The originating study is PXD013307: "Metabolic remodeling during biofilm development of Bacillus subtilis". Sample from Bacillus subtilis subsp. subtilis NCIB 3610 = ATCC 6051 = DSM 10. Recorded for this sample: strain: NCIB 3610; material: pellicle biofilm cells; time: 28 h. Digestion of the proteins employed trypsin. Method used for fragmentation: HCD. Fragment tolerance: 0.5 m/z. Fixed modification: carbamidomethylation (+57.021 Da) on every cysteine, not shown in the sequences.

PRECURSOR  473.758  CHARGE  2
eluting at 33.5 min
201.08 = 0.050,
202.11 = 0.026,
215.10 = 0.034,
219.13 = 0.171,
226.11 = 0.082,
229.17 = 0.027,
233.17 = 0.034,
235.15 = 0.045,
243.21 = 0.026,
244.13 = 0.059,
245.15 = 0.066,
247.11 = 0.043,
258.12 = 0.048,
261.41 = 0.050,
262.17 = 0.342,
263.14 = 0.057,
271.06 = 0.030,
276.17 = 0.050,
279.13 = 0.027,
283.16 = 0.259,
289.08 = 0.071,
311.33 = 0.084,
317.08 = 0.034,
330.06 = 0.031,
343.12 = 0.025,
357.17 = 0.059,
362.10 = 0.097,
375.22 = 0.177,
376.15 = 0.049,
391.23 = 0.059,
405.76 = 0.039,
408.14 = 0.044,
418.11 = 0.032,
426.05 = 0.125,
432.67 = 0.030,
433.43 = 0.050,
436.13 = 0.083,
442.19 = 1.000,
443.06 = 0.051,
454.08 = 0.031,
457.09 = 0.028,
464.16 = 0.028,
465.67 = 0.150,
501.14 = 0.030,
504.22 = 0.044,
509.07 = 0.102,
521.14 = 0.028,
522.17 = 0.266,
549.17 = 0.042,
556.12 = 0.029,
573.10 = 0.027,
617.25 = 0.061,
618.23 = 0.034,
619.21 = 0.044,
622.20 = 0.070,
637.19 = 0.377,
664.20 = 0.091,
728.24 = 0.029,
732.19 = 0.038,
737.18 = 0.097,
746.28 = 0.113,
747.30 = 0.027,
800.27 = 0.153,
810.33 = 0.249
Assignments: 276.17 y2+, 391.23 y3+, 504.22 y4+, 617.25 y5+, 746.28 y6+, 201.08 b2+, 330.06 b3+, 556.12 b5+, 800.27 b7+, 258.12 y2-H2O+, 728.24 y6-H2O+, 747.30 y6+ isotope
Rank 1: SLELIDEK
Estimated probability: 90%
Modifications: none
Share of listed intensity explained: 12%
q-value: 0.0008
From protein: Stress response UPF0229 protein YhbH (yhbH, P45742)
Organism: Bacillus subtilis
Precursor neutral mass: 945.501 Da
Order taken from the database: S1-L2